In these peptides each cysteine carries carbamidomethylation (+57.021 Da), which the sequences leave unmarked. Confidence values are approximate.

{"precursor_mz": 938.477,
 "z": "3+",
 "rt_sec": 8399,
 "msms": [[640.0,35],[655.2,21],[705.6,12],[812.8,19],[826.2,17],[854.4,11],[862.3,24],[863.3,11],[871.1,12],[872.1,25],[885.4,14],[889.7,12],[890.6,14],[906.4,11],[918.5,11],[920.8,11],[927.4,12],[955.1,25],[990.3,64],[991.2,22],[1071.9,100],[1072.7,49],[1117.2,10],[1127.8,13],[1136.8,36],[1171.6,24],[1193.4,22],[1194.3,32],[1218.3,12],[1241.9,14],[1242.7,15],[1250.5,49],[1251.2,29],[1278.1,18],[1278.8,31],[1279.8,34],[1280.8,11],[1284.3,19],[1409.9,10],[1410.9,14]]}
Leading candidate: SGGINNEYAGQVDVMPTILHLAGIDTK
Confidence: 0.90
Modified residues: none
Theoretical neutral mass: 2812.4065 Da
Share of listed intensity explained: 46%
Protein match: Lipoteichoic acid synthase (ltaS, Q99VQ4)
Position in protein: 516-542
Observed mass: 2812.409 Da
Order taken from the database: S1-G2, G3-I4, N6-E7, G10-Q11, D13-V14, P16-L19, H20-K27
Peak identities: 854.4 -> y8, 1278.8 -> y12, 640.0 -> y12(2+), 1409.9 -> y13, 705.6 -> y13(2+), 812.8 -> y15(2+), 862.3 -> y16(2+), 990.3 -> y19(2+), 1071.9 -> y20(2+), 1193.4 -> y22(2+), 1250.5 -> y23(2+), 890.6 -> y25(3+), 906.4 -> b9, 655.2 -> b7-17

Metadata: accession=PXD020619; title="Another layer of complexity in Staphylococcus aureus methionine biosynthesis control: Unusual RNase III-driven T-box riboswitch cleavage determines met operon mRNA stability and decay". The specimen is from Staphylococcus aureus subsp. aureus str. Newman. The digestion used trypsin. Tandem mass spectra were obtained by CID. Fragment tolerance: 0.5 m/z.